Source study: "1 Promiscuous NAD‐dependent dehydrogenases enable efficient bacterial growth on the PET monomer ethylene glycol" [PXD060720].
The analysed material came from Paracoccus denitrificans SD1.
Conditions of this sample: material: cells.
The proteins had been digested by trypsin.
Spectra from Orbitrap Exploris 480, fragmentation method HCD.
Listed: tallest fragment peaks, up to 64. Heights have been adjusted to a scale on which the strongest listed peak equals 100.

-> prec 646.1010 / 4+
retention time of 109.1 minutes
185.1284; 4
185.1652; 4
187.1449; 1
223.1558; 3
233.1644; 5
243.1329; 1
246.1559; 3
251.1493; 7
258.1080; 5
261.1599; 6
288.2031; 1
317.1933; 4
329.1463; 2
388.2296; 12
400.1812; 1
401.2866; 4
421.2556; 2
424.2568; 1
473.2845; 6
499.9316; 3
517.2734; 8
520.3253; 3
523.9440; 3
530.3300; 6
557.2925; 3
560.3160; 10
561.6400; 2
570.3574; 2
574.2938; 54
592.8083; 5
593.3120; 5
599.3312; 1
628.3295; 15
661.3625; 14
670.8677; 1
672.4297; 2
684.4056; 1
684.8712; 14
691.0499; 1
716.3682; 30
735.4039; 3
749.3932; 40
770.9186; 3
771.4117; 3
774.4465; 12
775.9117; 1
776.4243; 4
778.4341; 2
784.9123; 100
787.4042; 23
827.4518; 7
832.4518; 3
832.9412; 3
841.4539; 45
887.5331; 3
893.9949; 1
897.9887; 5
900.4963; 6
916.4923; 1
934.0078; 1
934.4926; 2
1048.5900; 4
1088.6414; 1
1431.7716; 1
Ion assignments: y2 at 246.1559 | y3 at 317.1933 | y4 at 388.2296 | y5 at 517.2734 | y6 at 574.2938 | y8 at 716.3682 | y9 at 787.4042 | y10 at 900.4963 | b2 at 251.1493 | b4 at 421.2556 | b5 at 520.3253 | b10²⁺ at 557.2925 | b11²⁺ at 592.8083 | b12²⁺ at 628.3295 | b13²⁺ at 684.8712 | b14²⁺ at 749.3932 | b14³⁺ at 499.9316 | b15²⁺ at 784.9123 | b16²⁺ at 841.4539 | b17²⁺ at 897.9887 | b15-H2O²⁺ at 775.9117 | b16-H2O²⁺ at 832.4518 | b16-NH3²⁺ at 832.9412 | a2 at 223.1558 | AL internal at 185.1284 | LE internal at 243.1329 | QE internal at 258.1080 | AQE internal at 329.1463 | b11²⁺ isotope at 593.3120
Assignment: HLGLVQAQEHAALEALLAAAGEAAAR - almost certain
Formula: C112H185N35O35
Calculated mass: 2580.3772 Da
Bonds covered: 17 of 25
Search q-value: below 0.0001
From protein: Hydrogenobyrinate a,c-diamide synthase (cobB, A1B534)
Species: Paracoccus denitrificans
Observed mass: 2580.375 Da
Order not fixed by the main ion series: H1-L2, G3-L4, Q6-H10, A25-R26